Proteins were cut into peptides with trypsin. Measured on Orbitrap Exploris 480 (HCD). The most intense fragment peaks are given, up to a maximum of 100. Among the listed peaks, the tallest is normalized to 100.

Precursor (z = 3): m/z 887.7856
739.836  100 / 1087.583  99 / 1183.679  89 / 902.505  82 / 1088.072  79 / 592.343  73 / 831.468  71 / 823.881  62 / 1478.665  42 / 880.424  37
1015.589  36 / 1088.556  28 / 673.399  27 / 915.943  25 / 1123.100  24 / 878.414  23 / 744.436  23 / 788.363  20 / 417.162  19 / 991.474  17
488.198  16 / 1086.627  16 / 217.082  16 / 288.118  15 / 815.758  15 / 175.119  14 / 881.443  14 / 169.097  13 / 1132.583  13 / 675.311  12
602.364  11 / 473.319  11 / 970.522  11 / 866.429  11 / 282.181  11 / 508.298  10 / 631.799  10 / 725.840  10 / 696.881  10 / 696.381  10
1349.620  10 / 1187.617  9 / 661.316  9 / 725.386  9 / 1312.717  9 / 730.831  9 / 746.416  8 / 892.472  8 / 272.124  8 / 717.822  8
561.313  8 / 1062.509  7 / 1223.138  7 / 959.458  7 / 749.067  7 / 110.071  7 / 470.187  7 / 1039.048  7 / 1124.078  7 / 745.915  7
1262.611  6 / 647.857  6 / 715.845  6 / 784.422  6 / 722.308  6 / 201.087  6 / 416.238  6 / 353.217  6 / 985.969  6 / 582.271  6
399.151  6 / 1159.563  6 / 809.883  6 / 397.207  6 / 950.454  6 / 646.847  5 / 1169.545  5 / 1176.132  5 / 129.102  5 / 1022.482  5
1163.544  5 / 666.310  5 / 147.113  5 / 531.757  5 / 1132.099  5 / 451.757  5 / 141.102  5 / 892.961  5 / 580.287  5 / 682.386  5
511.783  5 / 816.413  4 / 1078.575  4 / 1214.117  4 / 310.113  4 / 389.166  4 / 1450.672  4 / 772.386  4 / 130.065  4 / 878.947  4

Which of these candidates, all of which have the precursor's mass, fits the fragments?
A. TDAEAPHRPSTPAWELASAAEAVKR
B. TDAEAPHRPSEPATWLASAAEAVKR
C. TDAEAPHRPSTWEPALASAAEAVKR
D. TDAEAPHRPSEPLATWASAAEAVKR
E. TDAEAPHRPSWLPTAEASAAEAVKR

C, peptide TDAEAPHRPSTWEPALASAAEAVKR. b and y ions with a match: 33 for A, 31 for B, 40 for C, 27 for D and 27 for E.

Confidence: high, 99%
Marked peaks: 175.119 = y1, 473.319 = y4, 602.364 = y5, 673.399 = y6, 744.436 = y7, 831.468 = y8, 416.238 = y8++, 902.505 = y9, 451.757 = y9++, 1015.589 = y10, 508.298 = y10++, 1086.627 = y11, 1183.679 = y12, 592.343 = y12++, 1312.717 = y13, 892.472 = y17++, 970.522 = y18++, 1039.048 = y19++, 1087.583 = y20++, 1123.100 = y21++, 1187.617 = y22++, 1223.138 = y23++, 815.758 = y23+++, 217.082 = b2, 288.118 = b3, 417.162 = b4, 488.198 = b5, 722.308 = b7, 878.414 = b8, 531.757 = b10++, 1163.544 = b11, 582.271 = b11++, 1349.620 = b12, 675.311 = b12++, 1478.665 = b13, 739.836 = b13++, 788.363 = b14++, 823.881 = b15++, 880.424 = b16++, 915.943 = b17++, 959.458 = b18++, 647.857 = y13-H2O++, 1078.575 = y20-H2O++, 399.151 = b4-H2O, 470.187 = b5-H2O, 666.310 = b12-H2O++, 730.831 = b13-H2O++, 950.454 = b18-H2O++, 985.969 = b19-H2O++, 389.166 = a4, 1450.672 = a13, 141.102 = int AP-CO, 169.097 = int AP, 201.087 = int AE, 272.124 = int AEA, 282.181 = int PAL, 353.217 = int PALA, 110.071 = imm. H